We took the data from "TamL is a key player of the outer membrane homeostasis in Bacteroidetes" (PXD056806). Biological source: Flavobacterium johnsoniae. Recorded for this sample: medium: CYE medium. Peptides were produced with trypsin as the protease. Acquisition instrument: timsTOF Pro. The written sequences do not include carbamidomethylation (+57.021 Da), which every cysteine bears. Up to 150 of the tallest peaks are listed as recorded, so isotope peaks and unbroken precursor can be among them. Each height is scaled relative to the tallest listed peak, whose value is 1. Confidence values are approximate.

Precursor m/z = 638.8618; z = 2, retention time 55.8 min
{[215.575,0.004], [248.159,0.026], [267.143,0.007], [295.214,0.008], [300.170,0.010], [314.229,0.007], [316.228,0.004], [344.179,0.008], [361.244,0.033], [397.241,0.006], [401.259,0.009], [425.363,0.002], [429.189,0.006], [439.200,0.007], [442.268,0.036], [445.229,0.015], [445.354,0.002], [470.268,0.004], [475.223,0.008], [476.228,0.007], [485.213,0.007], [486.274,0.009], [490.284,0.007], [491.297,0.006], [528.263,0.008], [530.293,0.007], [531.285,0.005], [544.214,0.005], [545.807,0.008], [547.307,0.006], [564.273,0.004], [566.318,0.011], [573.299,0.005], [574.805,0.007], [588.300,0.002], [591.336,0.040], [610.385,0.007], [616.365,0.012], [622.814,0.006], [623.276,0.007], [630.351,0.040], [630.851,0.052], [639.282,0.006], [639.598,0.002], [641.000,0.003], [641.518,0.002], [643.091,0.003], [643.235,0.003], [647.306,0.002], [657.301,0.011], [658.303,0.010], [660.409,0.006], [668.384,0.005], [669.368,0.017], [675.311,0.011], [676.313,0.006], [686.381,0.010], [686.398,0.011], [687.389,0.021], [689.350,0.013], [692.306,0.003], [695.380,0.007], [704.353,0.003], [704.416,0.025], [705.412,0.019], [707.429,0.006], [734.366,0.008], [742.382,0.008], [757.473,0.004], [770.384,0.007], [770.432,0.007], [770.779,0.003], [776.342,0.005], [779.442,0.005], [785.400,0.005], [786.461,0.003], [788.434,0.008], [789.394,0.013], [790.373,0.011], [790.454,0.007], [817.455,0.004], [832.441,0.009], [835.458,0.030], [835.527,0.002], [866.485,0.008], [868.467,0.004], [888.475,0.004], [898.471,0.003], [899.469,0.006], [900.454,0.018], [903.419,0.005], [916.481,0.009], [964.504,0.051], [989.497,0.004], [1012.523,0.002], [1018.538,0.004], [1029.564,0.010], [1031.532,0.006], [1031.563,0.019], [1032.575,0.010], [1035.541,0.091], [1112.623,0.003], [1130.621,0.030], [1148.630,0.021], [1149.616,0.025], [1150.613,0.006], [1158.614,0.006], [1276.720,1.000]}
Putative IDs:
  KLAEMITEITK (confidence 99%)
Mass error: -1.4 ppm; Share of listed intensity explained: 75%; Bonds covered: 10 of 10; Measured neutral mass: 1275.709 Da
Annotated peaks:
y_2 248.159
b_3-H2O 295.214
int. ITE 344.179
y_3 361.244
b_4 442.268
int. TEIT 445.229
int. EMIT 475.223
y_4 490.284
b_5 573.299
y_10 2+ 574.805
y_5 591.336
prec-NH3 2+ 630.351
prec-NH3 2+ 13C 630.851
b_6-H2O 668.384
b_6-NH3 669.368
b_6 686.398
y_6-NH3 687.389
y_6 704.416
y_7-H2O 817.455
y_7 835.458
b_8-H2O 898.471
b_8-NH3 899.469
b_8 916.481
y_8 964.504
b_9-NH3 1012.523
b_9 1029.564
y_9 1035.541
b_10-H2O 1112.623
b_10 1130.621
y_10 1148.630
prec 1276.720